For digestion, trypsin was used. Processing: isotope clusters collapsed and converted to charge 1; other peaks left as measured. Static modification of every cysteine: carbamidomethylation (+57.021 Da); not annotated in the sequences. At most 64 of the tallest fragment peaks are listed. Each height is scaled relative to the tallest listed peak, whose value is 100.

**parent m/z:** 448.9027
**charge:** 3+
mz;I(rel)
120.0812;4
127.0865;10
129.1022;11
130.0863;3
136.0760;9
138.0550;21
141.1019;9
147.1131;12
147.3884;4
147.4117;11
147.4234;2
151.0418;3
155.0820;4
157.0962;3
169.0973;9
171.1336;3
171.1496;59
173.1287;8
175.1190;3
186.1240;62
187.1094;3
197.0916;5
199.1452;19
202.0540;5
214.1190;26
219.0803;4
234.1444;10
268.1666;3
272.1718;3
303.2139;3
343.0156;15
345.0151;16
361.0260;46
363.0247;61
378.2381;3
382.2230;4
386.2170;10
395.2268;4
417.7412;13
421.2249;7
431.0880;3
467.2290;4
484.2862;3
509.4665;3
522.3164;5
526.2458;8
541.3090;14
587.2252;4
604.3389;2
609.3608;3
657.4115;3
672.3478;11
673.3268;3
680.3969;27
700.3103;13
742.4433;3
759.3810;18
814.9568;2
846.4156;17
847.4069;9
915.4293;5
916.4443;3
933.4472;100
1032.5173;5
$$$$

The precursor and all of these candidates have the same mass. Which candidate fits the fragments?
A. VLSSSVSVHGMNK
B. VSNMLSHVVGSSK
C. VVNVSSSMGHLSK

The peptide is VVNVSSSMGHLSK (C). How many b and y ions match? 1 for A, 3 for B and 11 for C.

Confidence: very high, 99%
Peaks accounted for:
m/z 129.1022: y1-H2O
m/z 130.0863: y1-NH3
m/z 147.1131: y1
m/z 171.1496: a2
m/z 199.1452: b2
m/z 234.1444: y2
m/z 395.2268: b4-NH3
m/z 467.2290: y9++
m/z 484.2862: y4
m/z 541.3090: y5
m/z 672.3478: y6
m/z 759.3810: y7
m/z 846.4156: y8
m/z 915.4293: y9-H2O
m/z 933.4472: y9
m/z 1032.5173: y10